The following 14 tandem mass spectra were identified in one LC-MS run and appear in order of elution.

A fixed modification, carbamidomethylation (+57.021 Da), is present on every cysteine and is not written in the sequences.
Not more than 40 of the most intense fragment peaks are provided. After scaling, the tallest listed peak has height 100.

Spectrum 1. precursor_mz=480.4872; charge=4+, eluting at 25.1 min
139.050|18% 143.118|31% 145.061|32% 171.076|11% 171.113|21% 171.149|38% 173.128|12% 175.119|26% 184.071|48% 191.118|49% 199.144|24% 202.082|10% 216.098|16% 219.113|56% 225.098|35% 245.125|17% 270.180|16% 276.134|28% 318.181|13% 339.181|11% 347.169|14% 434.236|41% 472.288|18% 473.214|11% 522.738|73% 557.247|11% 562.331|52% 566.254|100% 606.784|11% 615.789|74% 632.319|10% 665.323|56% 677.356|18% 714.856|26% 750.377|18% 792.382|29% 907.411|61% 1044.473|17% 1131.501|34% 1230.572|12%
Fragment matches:
ion	m/z
y1 +R	175.119
y4 +GTT	434.236
y5 +K	562.331
y6 +D	677.356
y6²⁺	339.181
y7 +D	792.382
y8 +D	907.411
y9 +H	1044.473
y9²⁺	522.738
y10 +S	1131.501
y10²⁺	566.254
y11 +V	1230.572
y11²⁺	615.789
y12²⁺ +V	665.323
y13²⁺ +V	714.856
y14²⁺ +A	750.377
b2 +GS	145.061
b3 +G	202.082
y10-H2O²⁺	557.247
y11-H2O²⁺	606.784
b3-H2O	184.071
b6-H2O	473.214
int(AV-CO)	143.118
int(AV)	171.113
int(VV-CO)	171.149
int(AF-CO)	191.118
int(VV)	199.144
int(SGA)	216.098
int(AF)	219.113
int(SH)	225.098
int(AVV)	270.180
int(GAF)	276.134
int(FAV)	318.181
int(GAFA)	347.169
Putative peptide: GSGAFAVVVSHDDDKGTTR
How sure: very strong
From protein: 60S ribosomal protein L8 (PTTT1_LOCUS7106, A0A8J9X1P9) | Residues the ladder does not order: G1-S2, A4-F5, G16-T18

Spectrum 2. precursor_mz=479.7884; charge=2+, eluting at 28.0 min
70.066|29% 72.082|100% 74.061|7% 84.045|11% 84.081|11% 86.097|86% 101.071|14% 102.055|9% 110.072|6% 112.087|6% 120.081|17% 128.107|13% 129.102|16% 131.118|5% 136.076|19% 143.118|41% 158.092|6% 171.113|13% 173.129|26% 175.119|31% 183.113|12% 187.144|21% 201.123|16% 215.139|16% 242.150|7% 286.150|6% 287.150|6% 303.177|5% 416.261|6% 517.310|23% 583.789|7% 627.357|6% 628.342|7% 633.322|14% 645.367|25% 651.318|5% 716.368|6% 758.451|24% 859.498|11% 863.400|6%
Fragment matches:
ion	m/z
y1 +R	175.119
y2 +Q	303.177
y3 +L	416.261
y4 +T	517.310
y5 +Q	645.367
y6 +L	758.451
y7 +T	859.498
b2 +VT	201.123
y1-NH3	158.092
y2-NH3	286.150
y5-H2O	627.357
y5-NH3	628.342
b2-H2O	183.113
a2	173.129
int(TL-CO)	187.144
int(TL)	215.139
int(LQ)	242.150
immonium V	72.082
immonium T	74.061
immonium Q-NH3	84.045
immonium L/I	86.097
immonium Q	101.071
immonium R-NH3	112.087
Putative peptide: VTLQTLQR
How sure: very strong
From protein: Exportin-1 (PTTT1_LOCUS33300, A0A8J9X6S1) | Residues the ladder does not order: none

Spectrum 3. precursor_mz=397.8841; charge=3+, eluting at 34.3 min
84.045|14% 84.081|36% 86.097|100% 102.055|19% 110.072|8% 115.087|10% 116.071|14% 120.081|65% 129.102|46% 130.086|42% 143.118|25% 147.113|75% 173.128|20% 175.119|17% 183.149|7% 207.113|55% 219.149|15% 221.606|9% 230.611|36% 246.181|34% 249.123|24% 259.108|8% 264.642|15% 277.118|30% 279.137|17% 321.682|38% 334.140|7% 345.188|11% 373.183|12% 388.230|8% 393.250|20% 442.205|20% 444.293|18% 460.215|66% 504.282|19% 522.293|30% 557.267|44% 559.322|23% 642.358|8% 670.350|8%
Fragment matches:
ion	m/z
y1 +K	147.113
y2 +V	246.181
y3 +F	393.250
y4 +E	522.293
b3 +STR	345.188
b4 +D	460.215
b4²⁺	230.611
b5 +P	557.267
b5²⁺	279.137
b6 +L	670.350
y1-H2O	129.102
y1-NH3	130.086
y4-H2O	504.282
b4-H2O	442.205
b4-H2O²⁺	221.606
a6	642.358
int(EF-CO)	249.123
int(EF-H2O)	259.108
int(EF)	277.118
int(TRD)	373.183
immonium E-H2O	84.045
immonium K-NH3	84.081
immonium L/I	86.097
immonium E	102.055
immonium F	120.081
Putative peptide: STRDPLEFVK
How sure: very strong
From protein: Dehydrogenase E1 component domain-containing protein (PTTT1_LOCUS30475, A0A8J9T6E4) | Residues the ladder does not order: S1-R3

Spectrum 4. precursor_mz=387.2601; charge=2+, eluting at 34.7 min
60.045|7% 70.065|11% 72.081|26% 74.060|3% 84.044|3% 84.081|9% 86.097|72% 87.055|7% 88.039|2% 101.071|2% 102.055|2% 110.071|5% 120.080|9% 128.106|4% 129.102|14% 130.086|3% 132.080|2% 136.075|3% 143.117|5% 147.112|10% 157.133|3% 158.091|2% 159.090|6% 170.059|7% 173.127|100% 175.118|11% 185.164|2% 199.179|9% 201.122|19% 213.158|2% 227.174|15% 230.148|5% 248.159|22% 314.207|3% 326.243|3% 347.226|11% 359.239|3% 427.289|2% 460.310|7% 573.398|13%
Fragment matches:
ion	m/z
y1 +K	147.112
y2 +T	248.159
y3 +V	347.226
y4 +L	460.310
y5 +L	573.398
b2 +SI	201.122
b3 +L	314.207
b4 +L	427.289
y1-H2O	129.102
y1-NH3	130.086
y2-H2O	230.148
a1	60.045
a2	173.127
int(LV-CO)	185.164
int(IL-CO)	199.179
int(LV)	213.158
int(IL)	227.174
int(LLV)	326.243
immonium V	72.081
immonium T	74.060
immonium K-NH3	84.081
immonium L/I	86.097
Putative peptide: SILLVTK
How sure: very strong
From protein: Uncharacterized protein (PHATRDRAFT_36180, B7G0L7) | Residues the ladder does not order: S1-I2

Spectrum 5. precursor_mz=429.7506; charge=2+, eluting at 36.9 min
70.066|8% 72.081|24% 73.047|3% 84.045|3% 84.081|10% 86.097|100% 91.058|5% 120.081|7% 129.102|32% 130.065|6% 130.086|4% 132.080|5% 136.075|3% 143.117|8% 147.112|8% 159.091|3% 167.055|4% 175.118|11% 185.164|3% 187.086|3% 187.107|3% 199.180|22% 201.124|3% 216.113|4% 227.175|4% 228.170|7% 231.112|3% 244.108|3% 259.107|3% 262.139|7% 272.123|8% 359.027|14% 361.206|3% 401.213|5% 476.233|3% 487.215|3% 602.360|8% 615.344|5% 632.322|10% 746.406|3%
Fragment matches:
ion	m/z
y1 +K	147.112
y2 +D	262.139
y3 +V	361.206
y4 +D	476.233
y6 +GV	632.322
b2 +LL	227.175
y1-H2O	129.102
y1-NH3	130.086
a2	199.180
int(GVD)	272.123
immonium V	72.081
immonium K-NH3	84.081
immonium L/I	86.097
Putative peptide: LLGVDVDK
How sure: very strong
From protein: Myosin D (C6JVY6) | Residues the ladder does not order: G3-V4

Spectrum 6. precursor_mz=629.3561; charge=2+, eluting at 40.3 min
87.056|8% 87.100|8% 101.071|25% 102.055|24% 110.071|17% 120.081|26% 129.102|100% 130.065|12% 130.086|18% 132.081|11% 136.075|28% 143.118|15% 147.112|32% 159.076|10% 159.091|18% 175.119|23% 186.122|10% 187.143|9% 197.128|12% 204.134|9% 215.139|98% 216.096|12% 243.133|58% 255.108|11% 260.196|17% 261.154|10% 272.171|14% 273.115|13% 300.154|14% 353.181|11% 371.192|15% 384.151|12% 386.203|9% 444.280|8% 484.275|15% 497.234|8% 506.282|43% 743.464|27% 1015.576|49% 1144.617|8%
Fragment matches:
ion	m/z
y1 +K	147.112
y2 +L	260.196
y7	743.464
y10 +GSQ	1015.576
y11 +E	1144.617
b2 +LE	243.133
b3 +G	300.154
y1-H2O	129.102
y1-NH3	130.086
b5-H2O	497.234
a2	215.139
int(PSSV)	371.192
int(GSQL)	386.203
int(PSSVL)	484.275
immonium Q	101.071
immonium E	102.055
Putative peptide: LEGSQLPSSVLK
How sure: very strong
From protein: Calmodulin (PHATRDRAFT_30394, B7GAU1) | Residues the ladder does not order: S4-Q5, L6-V10

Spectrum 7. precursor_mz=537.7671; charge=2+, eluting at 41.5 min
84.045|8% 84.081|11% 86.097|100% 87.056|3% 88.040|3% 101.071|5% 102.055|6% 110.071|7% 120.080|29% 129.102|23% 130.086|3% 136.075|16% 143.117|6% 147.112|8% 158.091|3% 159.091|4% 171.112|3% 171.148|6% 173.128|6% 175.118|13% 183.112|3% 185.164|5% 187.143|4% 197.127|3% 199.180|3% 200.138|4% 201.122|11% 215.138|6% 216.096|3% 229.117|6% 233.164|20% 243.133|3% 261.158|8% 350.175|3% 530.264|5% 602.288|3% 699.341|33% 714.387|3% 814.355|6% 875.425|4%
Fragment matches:
ion	m/z
y1 +R	175.118
y4 +TYY	602.288
y5 +P	699.341
y5²⁺	350.175
b2 +IF	261.158
y1-NH3	158.091
a2	233.164
immonium L/I	86.097
immonium D	88.040
immonium F	120.080
immonium Y	136.075
Putative peptide: IFDPTYYR
How sure: very strong
From protein: DNA-directed RNA polymerase subunit beta (rpoB, A0T0D7) | Residues the ladder does not order: I1-F2, T5-Y7

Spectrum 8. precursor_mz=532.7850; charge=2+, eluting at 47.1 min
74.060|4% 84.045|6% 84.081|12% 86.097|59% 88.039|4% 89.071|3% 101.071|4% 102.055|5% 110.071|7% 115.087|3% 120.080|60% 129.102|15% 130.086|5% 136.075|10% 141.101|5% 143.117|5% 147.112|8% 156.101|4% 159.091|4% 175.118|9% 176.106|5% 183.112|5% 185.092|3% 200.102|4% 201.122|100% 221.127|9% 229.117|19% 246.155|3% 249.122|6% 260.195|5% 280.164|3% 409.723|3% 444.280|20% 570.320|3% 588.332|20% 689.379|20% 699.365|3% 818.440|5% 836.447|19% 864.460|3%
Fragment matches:
ion	m/z
y1 +K	147.112
y2 +L	260.195
y4 +PS	444.280
y6 +GS	588.332
y7 +T	689.379
y8 +F	836.447
b2 +DI	229.117
y1-H2O	129.102
y1-NH3	130.086
y6-H2O	570.320
y8-H2O	818.440
y8-H2O²⁺	409.723
a1	88.039
a2	201.122
int(SP)	185.092
int(FT-CO)	221.127
int(FT)	249.122
immonium T	74.060
immonium K-NH3	84.081
immonium L/I	86.097
immonium F	120.080
Putative peptide: DIFTGSPSLK
How sure: very strong
From protein: Acyl-CoA dehydrogenase/oxidase N-terminal domain-containing protein (PTTT1_LOCUS48436, A0A8J9SFM7) | Residues the ladder does not order: D1-I2, G5-S6, P7-S8

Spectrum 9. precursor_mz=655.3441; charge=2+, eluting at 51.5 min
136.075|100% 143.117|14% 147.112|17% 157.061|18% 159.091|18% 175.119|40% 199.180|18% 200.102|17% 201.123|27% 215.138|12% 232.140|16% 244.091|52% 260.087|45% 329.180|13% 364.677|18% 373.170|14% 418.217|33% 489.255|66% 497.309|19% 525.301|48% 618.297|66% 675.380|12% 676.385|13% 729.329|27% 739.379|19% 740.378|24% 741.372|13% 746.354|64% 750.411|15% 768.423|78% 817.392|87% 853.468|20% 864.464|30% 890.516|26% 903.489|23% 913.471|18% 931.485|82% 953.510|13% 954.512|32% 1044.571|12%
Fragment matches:
ion	m/z
y1 +K	147.112
y6	739.379
y8 +TI	953.510
b3 +GAD	244.091
y6-CH4SO	675.380
y7-NH3²⁺	418.217
Putative peptide: GADITIAQM[Oxidation]FVK
How sure: strong
From protein: Uncharacterized protein (PTTT1_LOCUS9680, A0A8J9SXW6) | Residues the ladder does not order: G1-D3, T5-I6, A7-V11

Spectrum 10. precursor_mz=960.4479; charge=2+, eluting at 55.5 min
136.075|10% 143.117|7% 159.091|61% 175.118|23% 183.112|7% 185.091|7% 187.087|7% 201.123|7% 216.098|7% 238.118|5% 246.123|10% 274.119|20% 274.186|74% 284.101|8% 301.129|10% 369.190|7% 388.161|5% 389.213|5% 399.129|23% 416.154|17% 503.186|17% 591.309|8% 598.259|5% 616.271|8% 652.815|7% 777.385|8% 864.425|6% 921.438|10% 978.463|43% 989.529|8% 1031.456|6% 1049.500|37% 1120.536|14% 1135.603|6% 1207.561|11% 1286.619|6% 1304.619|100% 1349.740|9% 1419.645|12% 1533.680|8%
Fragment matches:
ion	m/z
y1 +R	175.118
y2 +V	274.186
y3 +D	389.213
y5 +TT	591.309
y6 +W	777.385
y7 +S	864.425
y8 +G	921.438
y9 +G	978.463
y10 +A	1049.500
y11 +A	1120.536
y12 +S	1207.561
y13 +P	1304.619
y13²⁺	652.815
y14 +D	1419.645
y15 +N	1533.680
b2 +IS	201.123
b5 +WND	616.271
y13-H2O	1286.619
b2-H2O	183.112
b3-H2O	369.190
b5-H2O	598.259
int(PS)	185.091
int(SW-CO)	246.123
int(SW)	274.119
int(WN)	301.129
int(SWN)	388.161
int(WND)	416.154
int(SWND)	503.186
immonium W	159.091
Putative peptide: ISWNDPSAAGGSWTTDVR
How sure: very strong
From protein: Uncharacterized protein (PHATRDRAFT_48661, B7G814) | Residues the ladder does not order: I1-S2

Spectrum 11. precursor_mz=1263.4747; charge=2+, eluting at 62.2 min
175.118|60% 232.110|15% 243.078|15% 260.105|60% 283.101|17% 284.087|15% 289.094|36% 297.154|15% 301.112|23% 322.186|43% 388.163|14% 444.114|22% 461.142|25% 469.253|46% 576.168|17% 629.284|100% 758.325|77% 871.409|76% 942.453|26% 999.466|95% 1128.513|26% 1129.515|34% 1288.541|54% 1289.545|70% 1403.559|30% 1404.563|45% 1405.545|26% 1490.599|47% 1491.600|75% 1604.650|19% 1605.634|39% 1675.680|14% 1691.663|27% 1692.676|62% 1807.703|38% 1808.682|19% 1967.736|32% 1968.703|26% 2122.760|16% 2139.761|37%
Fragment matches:
ion	m/z
y1 +R	175.118
y2 +F	322.186
y3 +F	469.253
y4 +C	629.284
y5 +E	758.325
y6 +L	871.409
y7 +A	942.453
y8 +G	999.466
y9 +E	1128.513
y10 +C	1288.541
y11 +D	1403.559
y12 +S	1490.599
y13 +N	1604.650
y14 +S	1691.663
b2 +VC	260.105
b3 +Q	388.163
a2	232.110
int(CQ)	289.094
int(QGD)	301.112
int(CQGD)	461.142
y9 iso1	1129.515
y10 iso1	1289.545
y11 iso1	1404.563
y12 iso1	1491.600
Putative peptide: VCQGDCDSNSDCEGALECFFR
How sure: very strong
Residues the ladder does not order: V1-C2, G4-D7

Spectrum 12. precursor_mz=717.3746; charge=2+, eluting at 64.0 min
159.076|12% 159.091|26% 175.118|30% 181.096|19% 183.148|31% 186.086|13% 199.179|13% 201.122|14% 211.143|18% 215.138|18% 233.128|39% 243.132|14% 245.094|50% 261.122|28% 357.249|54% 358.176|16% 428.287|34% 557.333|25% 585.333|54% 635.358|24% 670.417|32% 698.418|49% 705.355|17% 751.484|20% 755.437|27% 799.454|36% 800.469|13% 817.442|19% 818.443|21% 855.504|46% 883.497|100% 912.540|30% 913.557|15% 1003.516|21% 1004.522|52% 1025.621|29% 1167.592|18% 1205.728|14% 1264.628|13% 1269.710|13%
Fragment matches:
ion	m/z
y1 +R	175.118
y7	817.442
y8 +W	1003.516
immonium W	159.091
Putative peptide: AVPYWIDDVSLR
How sure: strong
From protein: SPX domain-containing protein (PHATRDRAFT_50019, B7GCM8) | Residues the ladder does not order: A1-Y4, I6-L11
Likely also present: SRDLLIGQPM[Oxidation]LLELEAPIK, 3+, precursor 718.07. Ions: y3 357.249, y4 428.287, y5 557.333, b5 585.333, y6 670.417, b6 698.418, b7 755.437, y7 799.454, b8 883.497, y8 912.540, y9 1025.621, y11 1269.710

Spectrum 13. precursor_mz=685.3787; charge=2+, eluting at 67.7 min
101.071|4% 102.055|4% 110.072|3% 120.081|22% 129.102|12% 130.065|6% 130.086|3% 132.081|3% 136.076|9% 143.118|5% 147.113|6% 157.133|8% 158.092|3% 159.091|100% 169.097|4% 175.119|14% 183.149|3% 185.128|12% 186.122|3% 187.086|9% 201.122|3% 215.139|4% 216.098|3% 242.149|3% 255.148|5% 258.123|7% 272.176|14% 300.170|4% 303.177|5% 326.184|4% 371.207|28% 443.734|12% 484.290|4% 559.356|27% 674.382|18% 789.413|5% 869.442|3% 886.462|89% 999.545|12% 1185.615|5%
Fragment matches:
ion	m/z
y1 +R	175.119
y5	559.356
y6 +D	674.382
y7 +D	789.413
y8 +P	886.462
y8²⁺	443.734
y9 +L	999.545
y10 +W	1185.615
b2 +LA	185.128
b3 +W	371.207
b4 +L	484.290
y1-NH3	158.092
y8-NH3	869.442
a2	157.133
int(TL)	215.139
int(AW)	258.123
int(WL-CO)	272.176
int(WL)	300.170
immonium W	159.091
Putative peptide: LAWLPDDGTLLR
How sure: very strong
From protein: DUF3598 domain-containing protein (PHATRDRAFT_48208, B7G6C4) | Residues the ladder does not order: L1-A2, G8-L11

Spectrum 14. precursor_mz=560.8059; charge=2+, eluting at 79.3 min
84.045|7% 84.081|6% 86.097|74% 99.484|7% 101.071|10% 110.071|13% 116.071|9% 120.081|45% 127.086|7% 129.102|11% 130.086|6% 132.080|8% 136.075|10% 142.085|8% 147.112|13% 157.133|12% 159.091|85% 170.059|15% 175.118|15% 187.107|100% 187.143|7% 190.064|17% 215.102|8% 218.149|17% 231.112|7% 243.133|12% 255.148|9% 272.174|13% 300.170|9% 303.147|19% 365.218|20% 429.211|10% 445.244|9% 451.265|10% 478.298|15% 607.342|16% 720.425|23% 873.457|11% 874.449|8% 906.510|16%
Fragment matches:
ion	m/z
y1 +K	147.112
y2 +A	218.149
y3 +F	365.218
y4 +L	478.298
y5 +E	607.342
y6 +L	720.425
y7 +W	906.510
b2 +DV	215.102
y1-H2O	129.102
y1-NH3	130.086
y7-NH3²⁺	445.244
a2	187.107
int(LE)	243.133
int(WL-CO)	272.174
int(WL)	300.170
int(WLE)	429.211
immonium E-H2O	84.045
immonium K-NH3	84.081
immonium L/I	86.097
immonium F	120.081
immonium W	159.091
Putative peptide: DVWLELFAK
How sure: very strong
From protein: Trafficking protein particle complex subunit 6B (PTTT1_LOCUS42415, A0A8J9X8F6) | Residues the ladder does not order: D1-V2

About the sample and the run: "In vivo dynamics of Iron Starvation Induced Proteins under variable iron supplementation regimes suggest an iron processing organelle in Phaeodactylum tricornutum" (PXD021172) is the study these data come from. Organism of origin: Phaeodactylum tricornutum. Recorded for this sample: material: cells. The proteins were cleaved with trypsin. Which instrument? Q Exactive Plus.